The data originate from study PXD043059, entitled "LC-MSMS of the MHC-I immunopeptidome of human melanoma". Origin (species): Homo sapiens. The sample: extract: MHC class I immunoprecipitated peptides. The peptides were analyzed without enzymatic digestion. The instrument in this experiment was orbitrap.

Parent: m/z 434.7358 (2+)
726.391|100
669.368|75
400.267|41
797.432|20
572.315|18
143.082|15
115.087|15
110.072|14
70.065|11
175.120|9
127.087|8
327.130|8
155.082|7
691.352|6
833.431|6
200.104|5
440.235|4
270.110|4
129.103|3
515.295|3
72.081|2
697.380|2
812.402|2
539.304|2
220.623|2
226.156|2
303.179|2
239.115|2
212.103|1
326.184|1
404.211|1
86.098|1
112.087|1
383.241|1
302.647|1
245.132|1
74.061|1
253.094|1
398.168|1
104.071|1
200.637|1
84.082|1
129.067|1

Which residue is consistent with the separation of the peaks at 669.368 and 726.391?
The spacing comes out at 57.023. That corresponds to glycine (G), residue mass 57.021.

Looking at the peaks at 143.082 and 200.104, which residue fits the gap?
Difference 57.022, in line with glycine (G) (residue mass 57.021).

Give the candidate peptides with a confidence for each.
AAGPGDPKR
Assignment confidence: very high, 99%

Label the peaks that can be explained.
726.391 y7, 669.368 y6, 400.267 y3, 797.432 y8, 572.315 y5, 143.082 b2, 115.087 a2, 70.065 imm(P), 175.120 y1, 127.087 internal-GP-CO, 327.130 internal-GPGD, 155.082 internal-GP, 200.104 b3, 270.110 internal-PGD, 515.295 y4, 226.156 internal-PK, 212.103 internal-GPG, 326.184 y6-H2O++, 112.087 imm(R-NH3), 383.241 y3-NH3, 84.082 imm(K-NH3), 129.067 internal-AG

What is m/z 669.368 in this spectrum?
m/z 669.368 is identified as y6, representing the last 6 residues (PGDPKR), charge 1+.